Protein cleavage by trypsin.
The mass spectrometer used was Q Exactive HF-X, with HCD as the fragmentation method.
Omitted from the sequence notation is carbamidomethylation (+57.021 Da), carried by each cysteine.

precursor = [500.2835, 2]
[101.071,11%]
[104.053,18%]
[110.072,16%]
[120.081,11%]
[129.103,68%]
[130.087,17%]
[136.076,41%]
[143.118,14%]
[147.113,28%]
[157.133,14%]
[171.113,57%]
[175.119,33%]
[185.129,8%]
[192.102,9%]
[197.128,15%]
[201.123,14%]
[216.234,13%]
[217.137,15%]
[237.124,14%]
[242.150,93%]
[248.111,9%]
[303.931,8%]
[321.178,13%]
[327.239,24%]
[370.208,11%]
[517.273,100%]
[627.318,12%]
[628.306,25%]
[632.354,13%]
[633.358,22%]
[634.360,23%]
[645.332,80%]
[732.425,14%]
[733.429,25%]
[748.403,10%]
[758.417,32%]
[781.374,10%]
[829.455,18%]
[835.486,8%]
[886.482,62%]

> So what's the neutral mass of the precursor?
With 1.00728 as the proton mass, (m/z − 1.00728) × 2 = 998.552 Da.

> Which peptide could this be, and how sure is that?
1. IGALQGAVDR - confident, 99%

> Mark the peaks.
y1 175.119, y5 517.273, y6 645.332, y7 758.417, y8 829.455, y9 886.482, b2 171.113, b3 242.150, y6-H2O 627.318, y6-NH3 628.306, a2 143.118, int. AL-CO 157.133, int. AL 185.129, int. GALQ 370.208, Q immonium 101.071

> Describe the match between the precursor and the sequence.
Theoretical m/z = 500.2827, thus error = +1.6 ppm.